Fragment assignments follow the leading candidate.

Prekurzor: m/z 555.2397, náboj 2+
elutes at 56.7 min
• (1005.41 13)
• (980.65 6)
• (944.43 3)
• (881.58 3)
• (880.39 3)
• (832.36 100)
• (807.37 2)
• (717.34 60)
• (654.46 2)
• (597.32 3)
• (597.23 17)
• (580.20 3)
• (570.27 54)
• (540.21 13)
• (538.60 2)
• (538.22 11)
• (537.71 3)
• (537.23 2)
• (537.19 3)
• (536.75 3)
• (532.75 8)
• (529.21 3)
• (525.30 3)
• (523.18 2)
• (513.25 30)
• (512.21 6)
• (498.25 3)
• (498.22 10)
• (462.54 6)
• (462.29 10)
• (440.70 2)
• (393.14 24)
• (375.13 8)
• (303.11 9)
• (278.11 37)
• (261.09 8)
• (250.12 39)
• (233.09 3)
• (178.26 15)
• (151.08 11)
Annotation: y2 +HM[Oxidation] at 303.11 | y4 +PI at 513.25 | y5 +G at 570.27 | y6 +F at 717.34 | y7 +D at 832.36 | y8^2 +Y at 498.22 | b2 +NY at 278.11 | b3 +D at 393.14 | b4 +F at 540.21 | b5 +G at 597.23 | b7 +PI at 807.37 | b8 +H at 944.43 | b2-NH3 at 261.09 | b3-H2O at 375.13 | b4-NH3 at 523.18 | b5-NH3 at 580.20 | a2 at 250.12 | a4 at 512.21
Rank 1: NYDFGPIHM[Oxidation]
Match confidence: 0.99
Elemental formula: C50H68N12O15S
Share of listed intensity explained: 78%
Bond coverage: 7 of 8
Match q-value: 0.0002
Observed mass: 1108.465 Da
Residues whose order the peaks leave open: P6-I7

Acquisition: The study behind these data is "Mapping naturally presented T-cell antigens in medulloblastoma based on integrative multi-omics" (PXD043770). This sample is of Homo sapiens origin. Recorded for this sample: material: brain tumor tissue; clinical group: medulloblastoma; extract: HLA class I immunoprecipitation (W6/32). The analysis was done without digesting the sample with a protease. Instrument used: Orbitrap Fusion Lumos. Fragmentation used: CID.